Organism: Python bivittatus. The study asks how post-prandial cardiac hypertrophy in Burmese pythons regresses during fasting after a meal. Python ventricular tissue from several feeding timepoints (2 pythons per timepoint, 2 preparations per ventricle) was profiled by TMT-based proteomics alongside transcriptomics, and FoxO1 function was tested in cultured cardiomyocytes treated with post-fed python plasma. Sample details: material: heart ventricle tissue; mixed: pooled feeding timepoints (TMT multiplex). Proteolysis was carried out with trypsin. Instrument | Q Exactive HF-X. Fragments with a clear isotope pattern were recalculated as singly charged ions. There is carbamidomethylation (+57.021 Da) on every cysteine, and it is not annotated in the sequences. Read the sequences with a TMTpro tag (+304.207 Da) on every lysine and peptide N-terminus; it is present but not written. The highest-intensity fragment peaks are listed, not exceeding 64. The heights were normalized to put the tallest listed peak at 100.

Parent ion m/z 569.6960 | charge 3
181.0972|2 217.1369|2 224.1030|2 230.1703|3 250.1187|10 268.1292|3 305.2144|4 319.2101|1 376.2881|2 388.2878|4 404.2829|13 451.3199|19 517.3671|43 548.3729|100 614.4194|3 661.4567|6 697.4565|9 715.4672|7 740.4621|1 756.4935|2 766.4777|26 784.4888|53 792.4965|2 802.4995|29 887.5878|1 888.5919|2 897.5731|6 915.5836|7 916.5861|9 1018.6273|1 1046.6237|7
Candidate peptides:
  VLPTSLMLPK [99%]
Chemical formula: C67[13C]14H141N13[15N]4O19S
Calculated mass: 1706.0661 Da
Matched intensity: 83%
Bond coverage: 9 of 9
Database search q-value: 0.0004
Source protein: Citramalyl-CoA lyase, mitochondrial (LOC103054680, A0A9F2WG84)
Position in protein: 41-50
Protein's organism: Python bivittatus
Observed mass: 1706.066 Da
Residues the ladder does not order: none
Matched peaks: {"548.3729": "y2", "784.4888": "b5-H2O", "517.3671": "b2", "802.4995": "b5", "451.3199": "y1", "404.2829": "b1", "697.4565": "b4-H2O", "915.5836": "b6", "715.4672": "b4", "1046.6237": "b7", "897.5731": "b6-H2O", "661.4567": "y3", "305.2144": "tag ion", "614.4194": "b3", "376.2881": "a1", "792.4965": "y4", "888.5919": "a6 isotope", "887.5878": "a6", "1018.6273": "a7"}